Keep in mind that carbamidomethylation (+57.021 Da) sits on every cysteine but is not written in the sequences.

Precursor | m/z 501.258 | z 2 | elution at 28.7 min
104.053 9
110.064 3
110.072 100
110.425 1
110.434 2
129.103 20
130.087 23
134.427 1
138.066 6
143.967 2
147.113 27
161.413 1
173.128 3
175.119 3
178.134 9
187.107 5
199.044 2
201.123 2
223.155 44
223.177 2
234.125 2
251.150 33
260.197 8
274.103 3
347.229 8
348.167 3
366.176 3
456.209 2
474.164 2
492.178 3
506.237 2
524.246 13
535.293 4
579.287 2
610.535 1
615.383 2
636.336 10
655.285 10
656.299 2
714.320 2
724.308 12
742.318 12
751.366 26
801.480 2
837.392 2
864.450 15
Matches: {"HLDTGMSLK": "99%"}
Chemical formula: C42H72N12O14S
Calculated monoisotopic mass: 1000.5012 Da
Matched intensity: 87%
Cleavages seen: 8 of 8
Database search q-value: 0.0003
Observed mass: 1000.501 Da
Order taken from the database: none
Peak identities: 104.053 [immonium M] | 110.072 [immonium H] | 129.103 [y1-H2O] | 130.087 [y1-NH3] | 147.113 [y1] | 173.128 [internal SL-CO] | 201.123 [internal SL] | 223.155 [a2] | 251.150 [b2] | 260.197 [y2] | 274.103 [internal DTG] | 347.229 [y3] | 348.167 [b3-H2O] | 366.176 [b3] | 506.237 [b5-H2O] | 524.246 [b5] | 535.293 [y5] | 636.336 [y6] | 655.285 [b6] | 714.320 [a7] | 724.308 [b7-H2O] | 742.318 [b7] | 751.366 [y7] | 837.392 [b8-H2O] | 864.450 [y8]

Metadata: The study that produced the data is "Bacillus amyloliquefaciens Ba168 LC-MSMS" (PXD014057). The sample originates from Bacillus amyloliquefaciens. Conditions of this sample: strain: Ba168 (CGMCC 6462); material: culture supernatant proteins; medium: inorganic nitrogen medium (glucose, ammonium sulfate); time: 72 h; extract: ammonium sulfate precipitate, tryptic digest. The protein sample was treated with trypsin for digestion. Instrument of acquisition: Q Exactive.